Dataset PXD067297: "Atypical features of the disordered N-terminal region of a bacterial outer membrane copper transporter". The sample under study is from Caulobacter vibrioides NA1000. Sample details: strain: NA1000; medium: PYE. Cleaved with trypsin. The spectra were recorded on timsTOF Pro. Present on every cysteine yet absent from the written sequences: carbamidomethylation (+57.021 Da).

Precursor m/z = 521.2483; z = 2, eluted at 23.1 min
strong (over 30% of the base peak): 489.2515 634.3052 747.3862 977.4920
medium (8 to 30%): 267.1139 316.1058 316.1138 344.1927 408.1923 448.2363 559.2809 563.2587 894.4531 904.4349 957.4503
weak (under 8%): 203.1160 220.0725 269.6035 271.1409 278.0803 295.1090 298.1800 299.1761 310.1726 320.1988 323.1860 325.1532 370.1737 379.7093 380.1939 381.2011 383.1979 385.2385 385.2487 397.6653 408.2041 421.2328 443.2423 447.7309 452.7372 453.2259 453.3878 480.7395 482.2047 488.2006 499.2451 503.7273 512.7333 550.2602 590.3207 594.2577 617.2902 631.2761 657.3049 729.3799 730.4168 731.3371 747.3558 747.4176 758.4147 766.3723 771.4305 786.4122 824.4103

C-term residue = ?
K = lysine.

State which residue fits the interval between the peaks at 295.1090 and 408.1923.
The spacing comes out at 113.0833. That corresponds to leucine or isoleucine (L/I), residue mass 113.0841.

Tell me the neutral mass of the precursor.
Evaluating 2 × (m/z − 1.00728) gives 1040.482 Da.

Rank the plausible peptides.
M(ox)FLADEATK, probability 99%

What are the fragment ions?
267.1139: a2 | 295.1090: b2 | 316.1138: internal ADE | 344.1927: b3-CH4SO | 380.1939: a3 | 408.1923: b3 | 447.7309: y8 2+ | 448.2363: y4 | 489.2515: prec-CH4SO 2+ | 512.7333: prec-NH3 2+ | 563.2587: y5 | 594.2577: b5 | 634.3052: y6 | 729.3799: y7-H2O | 747.3862: y7 | 894.4531: y8